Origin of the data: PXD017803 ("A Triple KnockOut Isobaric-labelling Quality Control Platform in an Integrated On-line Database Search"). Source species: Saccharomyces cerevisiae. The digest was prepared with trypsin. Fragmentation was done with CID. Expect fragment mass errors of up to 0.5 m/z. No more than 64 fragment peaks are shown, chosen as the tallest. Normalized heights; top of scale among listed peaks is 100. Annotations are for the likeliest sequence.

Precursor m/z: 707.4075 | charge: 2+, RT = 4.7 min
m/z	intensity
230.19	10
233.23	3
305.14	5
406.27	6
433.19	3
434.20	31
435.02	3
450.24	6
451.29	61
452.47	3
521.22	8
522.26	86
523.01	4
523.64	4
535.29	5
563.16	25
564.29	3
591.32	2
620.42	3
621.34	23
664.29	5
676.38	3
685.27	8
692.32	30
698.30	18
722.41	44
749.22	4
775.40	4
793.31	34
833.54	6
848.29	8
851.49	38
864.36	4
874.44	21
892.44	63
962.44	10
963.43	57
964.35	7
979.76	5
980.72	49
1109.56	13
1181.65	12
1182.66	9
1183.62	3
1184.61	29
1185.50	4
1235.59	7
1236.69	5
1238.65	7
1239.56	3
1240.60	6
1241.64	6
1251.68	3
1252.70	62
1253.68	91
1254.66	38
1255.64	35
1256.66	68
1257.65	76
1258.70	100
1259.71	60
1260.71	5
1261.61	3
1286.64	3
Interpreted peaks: 406.27 [a1], 433.19 [y1-H2O], 434.20 [b1], 435.02 [b1 isotope], 451.29 [y1], 452.47 [y1 isotope], 522.26 [y2], 535.29 [a2], 563.16 [b2], 564.29 [b2 isotope], 621.34 [y3], 664.29 [a3], 692.32 [b3], 698.30 [parent-H2O^2+], 722.41 [y4], 775.40 [b4-H2O], 793.31 [b4], 833.54 [y5-H2O], 851.49 [y5], 874.44 [b5-H2O], 892.44 [b5], 962.44 [y6-H2O], 963.43 [b6], 964.35 [b6 isotope]
Assignment: [iTRAQ8plex]-EEETVAK[iTRAQ8plex] [99%]
Elemental formula: C47[13C]14H104N14[15N]2O21
Calculated mass: 1412.7972 Da
Matched intensity: 43%
Bonds covered: 6 of 6
Order not shown by the fragments: none